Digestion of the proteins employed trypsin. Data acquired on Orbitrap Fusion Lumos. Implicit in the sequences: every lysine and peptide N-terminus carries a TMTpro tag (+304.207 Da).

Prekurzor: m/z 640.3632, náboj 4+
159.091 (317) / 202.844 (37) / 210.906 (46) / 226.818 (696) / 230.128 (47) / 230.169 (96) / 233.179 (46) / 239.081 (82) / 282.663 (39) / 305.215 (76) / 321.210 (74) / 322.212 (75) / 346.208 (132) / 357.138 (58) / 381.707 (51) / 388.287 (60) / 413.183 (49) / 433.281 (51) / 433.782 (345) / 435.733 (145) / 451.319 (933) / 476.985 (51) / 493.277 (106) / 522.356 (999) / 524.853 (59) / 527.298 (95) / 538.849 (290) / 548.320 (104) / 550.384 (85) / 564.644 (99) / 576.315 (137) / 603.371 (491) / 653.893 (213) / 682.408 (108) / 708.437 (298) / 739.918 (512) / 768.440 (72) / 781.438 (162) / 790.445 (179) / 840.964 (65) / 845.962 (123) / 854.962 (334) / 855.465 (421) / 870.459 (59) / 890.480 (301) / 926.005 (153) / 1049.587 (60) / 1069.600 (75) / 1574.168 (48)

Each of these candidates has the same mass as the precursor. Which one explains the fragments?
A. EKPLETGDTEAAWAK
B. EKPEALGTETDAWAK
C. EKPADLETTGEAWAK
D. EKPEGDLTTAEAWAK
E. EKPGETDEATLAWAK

Selected: A, EKPLETGDTEAAWAK.

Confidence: near certain, 98%
Fragment annotation: {"522.36": "y_2", "451.32": "y_1", "739.92": "b_8^2", "603.37": "b_5^2", "855.47": "b_10^2 M+1", "433.78": "b_2^2", "854.96": "b_10^2", "159.09": "W immonium", "890.48": "b_11^2", "708.44": "y_3", "538.85": "b_4^2", "653.89": "b_6^2", "790.45": "b_9^2", "781.44": "b_9-H2O^2", "926.01": "b_12^2", "346.21": "y_3-NH3^2", "845.96": "b_10-H2O^2", "682.41": "b_7^2", "305.22": "tag ion"}